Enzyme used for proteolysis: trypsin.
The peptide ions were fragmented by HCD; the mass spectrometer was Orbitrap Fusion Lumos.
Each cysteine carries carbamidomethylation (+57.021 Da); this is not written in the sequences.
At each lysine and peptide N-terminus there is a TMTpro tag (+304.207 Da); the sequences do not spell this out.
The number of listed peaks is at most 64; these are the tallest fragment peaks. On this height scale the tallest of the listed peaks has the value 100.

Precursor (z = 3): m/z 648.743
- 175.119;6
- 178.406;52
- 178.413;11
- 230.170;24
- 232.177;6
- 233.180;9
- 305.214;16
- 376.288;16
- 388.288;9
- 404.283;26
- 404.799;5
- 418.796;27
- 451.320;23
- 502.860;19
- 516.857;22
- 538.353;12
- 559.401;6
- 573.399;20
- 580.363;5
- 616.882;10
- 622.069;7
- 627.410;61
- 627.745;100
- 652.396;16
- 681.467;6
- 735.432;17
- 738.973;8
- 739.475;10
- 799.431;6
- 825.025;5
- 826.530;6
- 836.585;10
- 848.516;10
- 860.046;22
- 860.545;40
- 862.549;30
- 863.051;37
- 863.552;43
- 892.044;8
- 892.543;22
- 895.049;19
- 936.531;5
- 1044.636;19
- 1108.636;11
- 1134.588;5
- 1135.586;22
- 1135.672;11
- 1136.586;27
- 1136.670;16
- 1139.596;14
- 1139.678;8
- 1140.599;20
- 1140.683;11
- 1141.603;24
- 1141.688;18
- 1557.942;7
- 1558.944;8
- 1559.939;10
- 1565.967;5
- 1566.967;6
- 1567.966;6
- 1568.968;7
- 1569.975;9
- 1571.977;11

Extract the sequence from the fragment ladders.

From precursor m/z 648.743 and charge 3+, the neutral mass comes to 1943.207 Da.

Beginning at water plus a proton (19.018), read the y ions from the C-terminus:
y1 451.320: +432.302 = K(+304.21)
y2 538.353: +87.033 = S
y3 652.396: +114.043 = N
y4 799.431: +147.035 = M(+15.99)
y(n) 1108.636: +309.205 = an unassigned stretch
Beyond the last y ion, up to the whole peptide (MH+): 835.58 = a gap (could be K(+304.21) + V, after taking off the terminal +304.21, in either order)

b fragments, read from the N-terminus, starting with one proton (1.007):
b1 404.283: +403.276 = V with the terminal +304.21
b2 836.585: +432.302 = K(+304.21)

Combined: VK[309.205]M[Oxidation]NSK. These steps give only the mass of each gap.

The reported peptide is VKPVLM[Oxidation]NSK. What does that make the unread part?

309.205 = PVL (calculated 309.205)
The whole peptide comes to 1943.206 Da, against 1943.207 measured.

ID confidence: very strong, 99%
Fragment ions: y1 (451.32) | y2 (538.35) | y3 (652.40) | y4 (799.43) | y7 (1108.64) | b1 (404.28) | b2 (836.59) | b2 2+ (418.80) | b4 2+ (516.86) | b5 2+ (573.40) | y4-CH4SO (735.43) | y5-CH4SO (848.52) | y7-CH4SO (1044.64) | a1 (376.29) | precursor-CH4SO 3+ (627.41) | intact tag (305.21) | precursor-CH4SO 3+ M+1 (627.75)